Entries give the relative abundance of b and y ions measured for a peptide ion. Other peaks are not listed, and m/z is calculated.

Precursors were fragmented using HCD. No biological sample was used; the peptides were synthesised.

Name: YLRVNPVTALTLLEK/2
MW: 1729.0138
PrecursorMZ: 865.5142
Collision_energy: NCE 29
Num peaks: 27
147.113 100 y1
276.155 69 y2
277.155 8 b2
389.239 90 y3
472.272 9 b8 2+
502.324 37 y4
507.790 31 b9 2+
564.332 43 b10 2+
603.371 47 y5
614.856 70 b11 2+
646.367 40 b5
671.398 26 b12 2+
716.455 12 y6
727.940 39 b13 2+
787.492 14 y7
792.461 12 b14 2+
842.488 36 b7
888.540 14 y8
943.536 29 b8
1014.573 41 b9
1084.661 9 y10
1127.657 63 b10
1228.705 51 b11
1297.773 12 y12
1341.789 71 b12
1454.873 70 b13
1583.916 47 b14

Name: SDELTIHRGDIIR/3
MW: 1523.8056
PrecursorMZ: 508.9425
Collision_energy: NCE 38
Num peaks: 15
175.119 50 y1
203.066 63 b2
288.203 6 y2
332.109 23 b3
365.222 12 y6 2+
401.287 48 y3
433.751 35 y7 2+
490.293 36 y8 2+
516.314 3 y4
540.817 100 y9 2+
573.336 24 y5
597.359 70 y10 2+
661.881 56 y11 2+
719.394 30 y12 2+
866.495 1 y7

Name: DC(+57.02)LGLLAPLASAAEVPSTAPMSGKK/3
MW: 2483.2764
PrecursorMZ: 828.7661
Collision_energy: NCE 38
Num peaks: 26
147.113 9 y1
275.208 4 y2
276.065 75 b2
332.229 6 y3
389.149 14 b3
419.261 13 y4
446.170 30 b4
502.266 12 y10 2+
550.302 3 y5
559.254 11 b5
647.354 75 y6
672.339 5 b6
718.392 15 y7
743.376 6 b7
819.439 11 y8
871.461 5 y18 2+
906.471 12 y9
953.512 2 b9
1003.524 100 y10
1102.593 14 y11
1231.635 9 y12
1302.672 11 y13
1373.709 8 y14
1460.741 9 y15
1531.778 6 y16
1741.915 5 y18

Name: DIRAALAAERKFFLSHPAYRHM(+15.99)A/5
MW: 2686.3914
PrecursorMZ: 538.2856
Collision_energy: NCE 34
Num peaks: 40
193.113 2 b3 2+
228.632 4 b4 2+
229.118 5 b2
237.090 4 y2
264.150 9 b5 2+
320.692 2 b6 2+
356.211 1 b7 2+
362.503 1 y9 3+
374.149 2 y3
382.679 2 y6 2+
385.219 10 b3
431.205 61 y7 2+
448.258 1 b12 3+
456.251 21 b9 2+
456.257 21 b4
497.281 3 b13 3+
499.735 7 y8 2+
527.294 100 b5
530.250 2 y4
534.301 2 b10 2+
543.251 6 y9 2+
592.975 2 y14 3+
598.349 9 b11 2+
599.793 7 y10 2+
609.672 14 b16 3+
635.990 7 y15 3+
640.378 32 b6
659.669 30 y16 3+
671.883 2 b12 2+
673.327 4 y11 2+
683.348 42 y17 3+
693.314 8 y5
711.415 6 b7
721.042 5 y18 3+
745.417 2 b13 2+
746.861 1 y12 2+
764.351 6 y6
845.475 2 b15 2+
861.404 31 y7
962.531 3 b17 2+

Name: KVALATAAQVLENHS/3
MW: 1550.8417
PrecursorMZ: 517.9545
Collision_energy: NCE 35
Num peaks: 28
106.050 16 y1
228.171 4 b2
243.109 70 y2
292.692 5 b6 2+
299.208 9 b3
300.143 20 y5 2+
328.211 19 b7 2+
349.677 4 y6 2+
357.152 50 y3
363.729 25 b8 2+
412.292 15 b4
413.706 2 y7 2+
427.758 5 b9 2+
477.293 3 b10 2+
483.329 22 b5
486.194 61 y4
584.377 29 b6
598.356 1 b12 2+
599.278 100 y5
655.414 74 b7
698.347 47 y6
712.381 1 y14 2+
726.451 31 b8
826.405 7 y7
854.509 35 b9
897.442 4 y8
953.578 7 b10
968.480 1 y9

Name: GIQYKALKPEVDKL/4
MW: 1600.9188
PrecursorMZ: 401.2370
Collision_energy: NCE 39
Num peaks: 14
132.102 100 y1
171.113 45 b2
260.197 99 y2
299.171 10 b3
350.697 45 y6 2+
375.224 62 y3
414.745 8 y7 2+
474.292 21 y4
506.806 11 y9 2+
603.335 27 y5
700.388 64 y6
716.414 5 y12 2+
828.483 13 y7
1012.604 3 y9

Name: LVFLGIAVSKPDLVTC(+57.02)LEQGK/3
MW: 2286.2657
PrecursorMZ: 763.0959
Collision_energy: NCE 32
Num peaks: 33
147.113 6 y1
204.134 14 y2
213.160 100 b2
332.193 17 y3
360.228 59 b3
418.203 3 y7 2+
461.235 11 y4
473.312 5 b4
530.334 13 b5
574.320 11 y5
630.319 9 y11 2+
643.418 5 b6
694.366 16 y12 2+
714.455 3 b7
734.350 17 y6
737.882 18 y13 2+
787.416 15 y14 2+
822.935 46 y15 2+
835.398 35 y7
879.477 12 y16 2+
907.988 71 y17 2+
934.466 12 y8
964.530 22 y18 2+
1038.064 40 y19 2+
1047.550 8 y9
1087.598 3 y20 2+
1162.577 4 y10
1240.730 2 b12
1259.630 88 y11
1387.725 9 y12
1474.757 17 y13
1573.825 5 y14
1644.863 3 y15

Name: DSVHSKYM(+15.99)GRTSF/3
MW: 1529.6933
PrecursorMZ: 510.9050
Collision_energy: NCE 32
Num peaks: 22
166.086 15 y1
203.066 23 b2
253.118 4 y2
327.664 1 b6 2+
357.666 1 y6 2+
409.196 4 b7 2+
439.194 15 b4
439.197 15 y7 2+
503.245 8 y8 2+
526.226 5 b5
546.761 56 y9 2+
567.289 26 y5
589.275 2 b10 2+
615.290 100 y10 2+
654.321 4 b6
664.824 15 y11 2+
683.314 3 b12 2+
708.340 2 y12 2+
714.324 13 y6
877.387 13 y7
1005.482 5 y8
1092.514 6 y9

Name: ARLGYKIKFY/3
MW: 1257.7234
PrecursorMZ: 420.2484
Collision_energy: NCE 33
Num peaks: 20
182.081 77 y1
228.146 29 b2
285.668 2 y4 2+
329.150 38 y2
341.230 4 b3
345.208 4 b6 2+
349.715 5 y5 2+
398.251 100 b4
401.750 26 b7 2+
457.245 38 y3
459.758 1 y7 2+
465.798 33 b8 2+
516.300 7 y8 2+
539.332 20 b9 2+
561.314 95 b5
570.329 22 y4
689.409 83 b6
698.424 11 y5
802.493 34 b7
930.588 3 b8

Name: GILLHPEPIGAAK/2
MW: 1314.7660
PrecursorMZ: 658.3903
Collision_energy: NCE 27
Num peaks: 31
147.113 6 y1
171.113 4 b2
218.150 6 y2
284.197 30 b3
289.187 2 y3
346.208 5 y4
391.724 2 y8 2+
397.281 7 b4
429.248 1 b8 2+
459.293 1 y5
460.253 34 y9 2+
514.300 1 b10 2+
516.795 10 y10 2+
534.340 45 b5
549.819 2 b11 2+
556.345 13 y6
573.338 15 y11 2+
585.338 1 b12 2+
629.880 1 y12 2+
631.393 1 b6
685.388 4 y7
760.435 4 b7
782.441 100 y8
857.488 1 b8
919.500 29 y9
970.572 3 b9
1027.594 2 b10
1032.584 6 y10
1098.631 7 b11
1145.668 2 y11
1169.668 8 b12

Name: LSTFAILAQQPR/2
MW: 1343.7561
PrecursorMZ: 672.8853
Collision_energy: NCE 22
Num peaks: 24
175.119 2 y1
201.123 3 b2
272.172 44 y2
302.171 3 b3
400.230 32 y3
448.769 1 y8 2+
449.239 5 b4
520.277 31 b5
522.303 4 y9 2+
528.289 50 y4
572.827 12 y10 2+
599.326 97 y5
616.343 6 y11 2+
633.361 36 b6
712.410 100 y6
746.445 21 b7
817.482 14 b8
825.494 58 y7
896.531 39 y8
945.540 10 b9
1043.600 13 y9
1073.599 15 b10
1144.647 4 y10
1231.679 1 y11

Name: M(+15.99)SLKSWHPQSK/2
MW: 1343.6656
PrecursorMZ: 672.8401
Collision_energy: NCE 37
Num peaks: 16
147.113 9 y1
234.145 26 y2
235.075 27 b2
348.159 17 b3
362.203 9 y3
459.256 100 y4
499.264 5 y8 2+
563.286 28 b5
596.315 14 y5
599.322 3 y10 2+
749.365 6 b6
782.394 7 y6
869.426 28 y7
886.424 14 b7
997.521 20 y8
1110.605 8 y9